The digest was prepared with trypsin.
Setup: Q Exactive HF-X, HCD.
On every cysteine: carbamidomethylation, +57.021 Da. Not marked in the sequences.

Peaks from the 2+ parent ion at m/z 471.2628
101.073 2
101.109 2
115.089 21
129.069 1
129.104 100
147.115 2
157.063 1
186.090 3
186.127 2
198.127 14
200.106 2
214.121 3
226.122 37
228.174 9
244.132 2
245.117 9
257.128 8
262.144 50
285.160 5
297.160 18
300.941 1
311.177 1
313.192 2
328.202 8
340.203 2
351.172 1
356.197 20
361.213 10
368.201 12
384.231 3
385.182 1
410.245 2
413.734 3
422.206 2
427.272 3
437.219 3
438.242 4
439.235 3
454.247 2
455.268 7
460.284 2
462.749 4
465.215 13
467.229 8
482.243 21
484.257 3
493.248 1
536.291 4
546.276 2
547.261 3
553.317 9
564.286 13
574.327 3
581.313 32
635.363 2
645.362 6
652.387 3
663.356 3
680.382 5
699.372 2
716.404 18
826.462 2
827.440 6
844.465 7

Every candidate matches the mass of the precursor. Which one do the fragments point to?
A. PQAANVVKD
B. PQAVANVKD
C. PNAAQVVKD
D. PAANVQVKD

Answer: A
b and y ions with a match: 12 for A, 9 for B, 7 for C and 5 for D.

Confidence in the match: high
Fragment ions: 101.073 -> Imm-Q; 101.109 -> Imm-K; 186.090 -> int AN; 186.127 -> int NV-CO; 198.127 -> a_2+; 200.106 -> int QA; 214.121 -> int NV; 226.122 -> b_2+; 228.174 -> int VK; 244.132 -> y_2-H2O+; 245.117 -> y_2-NH3+; 257.128 -> int AAN; 262.144 -> y_2+; 285.160 -> int ANV; 297.160 -> b_3+; 313.192 -> int NVV; 340.203 -> a_4+; 351.172 -> b_4-NH3+; 356.197 -> int AANV; 361.213 -> y_3+; 368.201 -> b_4+; 384.231 -> int ANVV; 413.734 -> y_8-H2O++; 454.247 -> a_5+; 460.284 -> y_4+; 462.749 -> parent-NH3++; 465.215 -> b_5-NH3+; 482.243 -> b_5+; 553.317 -> a_6+; 564.286 -> b_6-NH3+; 574.327 -> y_5+; 581.313 -> b_6+; 645.362 -> y_6+; 652.387 -> a_7+; 663.356 -> b_7-NH3+; 680.382 -> b_7+; 699.372 -> y_7-NH3+; 716.404 -> y_7+; 827.440 -> y_8-NH3+; 844.465 -> y_8+